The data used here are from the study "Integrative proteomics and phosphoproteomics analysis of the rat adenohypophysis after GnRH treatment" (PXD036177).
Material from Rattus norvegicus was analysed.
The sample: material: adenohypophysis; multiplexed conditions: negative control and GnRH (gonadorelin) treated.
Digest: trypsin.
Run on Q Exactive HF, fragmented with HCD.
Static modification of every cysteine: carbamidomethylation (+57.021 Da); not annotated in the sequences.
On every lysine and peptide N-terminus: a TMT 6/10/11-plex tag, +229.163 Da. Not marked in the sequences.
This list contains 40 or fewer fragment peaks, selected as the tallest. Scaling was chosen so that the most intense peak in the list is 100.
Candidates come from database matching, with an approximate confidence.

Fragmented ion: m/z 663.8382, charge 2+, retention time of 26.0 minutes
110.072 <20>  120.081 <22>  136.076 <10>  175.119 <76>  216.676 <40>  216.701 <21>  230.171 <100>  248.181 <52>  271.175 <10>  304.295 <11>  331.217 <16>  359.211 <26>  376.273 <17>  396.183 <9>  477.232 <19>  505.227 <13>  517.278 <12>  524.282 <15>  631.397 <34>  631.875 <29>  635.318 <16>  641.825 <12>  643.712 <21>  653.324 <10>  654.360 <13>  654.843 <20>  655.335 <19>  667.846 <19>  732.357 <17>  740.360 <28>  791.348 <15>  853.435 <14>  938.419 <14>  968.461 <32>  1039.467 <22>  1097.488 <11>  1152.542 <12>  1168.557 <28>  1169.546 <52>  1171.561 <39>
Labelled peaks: [(230.171, "tag ion"), (175.119, "y1"), (968.461, "y8"), (359.211, "b1"), (120.081, "immonium F"), (1039.467, "b7"), (654.843, "precursor-18(2+)"), (655.335, "precursor-17(2+)"), (331.217, "a1"), (791.348, "b5"), (938.419, "b6"), (517.278, "b3"), (1152.542, "b8"), (271.175, "y2-17")]
Leading candidate: EASNCFTIR (99%)
Molecular formula: C53[13C]4H92N15[15N]O18S | Monoisotopic mass: 1325.6601 Da | Precursor mass error: +1.3 ppm | Matched intensity: 41% | Bond coverage: 6 of 8 | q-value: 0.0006 | From protein: Integral membrane protein 2B (Itm2b, Q5XIE8) | Taxon: Rattus norvegicus